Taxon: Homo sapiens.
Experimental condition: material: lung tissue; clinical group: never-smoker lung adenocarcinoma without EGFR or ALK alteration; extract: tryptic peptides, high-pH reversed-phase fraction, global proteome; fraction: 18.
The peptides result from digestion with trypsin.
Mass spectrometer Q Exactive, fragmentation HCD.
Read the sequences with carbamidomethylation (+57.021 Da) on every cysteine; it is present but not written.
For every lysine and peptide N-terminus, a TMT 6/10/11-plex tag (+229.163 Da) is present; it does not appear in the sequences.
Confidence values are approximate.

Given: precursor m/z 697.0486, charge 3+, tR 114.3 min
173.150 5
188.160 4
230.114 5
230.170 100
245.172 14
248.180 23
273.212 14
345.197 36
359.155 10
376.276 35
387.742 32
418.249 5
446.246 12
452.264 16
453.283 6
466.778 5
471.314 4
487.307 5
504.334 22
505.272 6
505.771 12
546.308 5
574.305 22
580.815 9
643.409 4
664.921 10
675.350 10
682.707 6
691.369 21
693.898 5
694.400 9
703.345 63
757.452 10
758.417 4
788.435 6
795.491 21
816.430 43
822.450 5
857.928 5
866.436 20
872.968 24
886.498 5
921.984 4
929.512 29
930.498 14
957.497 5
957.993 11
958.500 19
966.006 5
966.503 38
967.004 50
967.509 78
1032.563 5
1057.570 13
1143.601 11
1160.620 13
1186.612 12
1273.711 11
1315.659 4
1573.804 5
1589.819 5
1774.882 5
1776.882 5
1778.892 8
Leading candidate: DTQELLQEENRQK, secure, 99%
PTMs: only the fixed ones
Molecular formula: C82[13C]8H151N23[15N]2O31
Precursor error: +1.1 ppm
Share of listed intensity explained: 60%
Backbone bonds with an ion: 11 of 12
Species: Homo sapiens
Precursor neutral mass: 2088.124 Da
Termini: one end was not made by the enzyme
Order taken from the database: N10-R11
Labelled peaks:
173.150 5 unknown
188.160 4 unknown
230.114 5 int. TQ
230.170 100 cleaved tag
245.172 14 unknown
248.180 23 unknown
273.212 14 unknown
345.197 36 b1
359.155 10 int. TQE
376.276 35 y1
387.742 32 y4(2+)
418.249 5 a2
446.246 12 b2
452.264 16 y5(2+)
453.283 6 unknown
466.778 5 unknown
471.314 4 unknown
487.307 5 y2-NH3
504.334 22 y2
505.272 6 unknown
505.771 12 unknown
546.308 5 a3
574.305 22 b3
580.815 9 y7(2+)
643.409 4 y3-NH3
664.921 10 unknown
675.350 10 a4
682.707 6 unknown
691.369 21 p-NH3(3+)
693.898 5 y9(2+)
694.400 9 unknown
703.345 63 b4
757.452 10 y4-NH3
758.417 4 y10(2+)
788.435 6 a5
795.491 21 unknown
816.430 43 b5
822.450 5 y11(2+)
857.928 5 unknown
866.436 20 unknown
872.968 24 y12(2+)
886.498 5 y5-NH3
921.984 4 unknown
929.512 29 b6
930.498 14 unknown
957.497 5 unknown
957.993 11 unknown
958.500 19 unknown
966.006 5 unknown
966.503 38 unknown
967.004 50 unknown
967.509 78 unknown
1032.563 5 y6
1057.570 13 b7
1143.601 11 y7-NH3
1160.620 13 y7
1186.612 12 b8
1273.711 11 y8
1315.659 4 b9
1573.804 5 unknown
1589.819 5 unknown
1774.882 5 unknown
1776.882 5 unknown
1778.892 8 unknown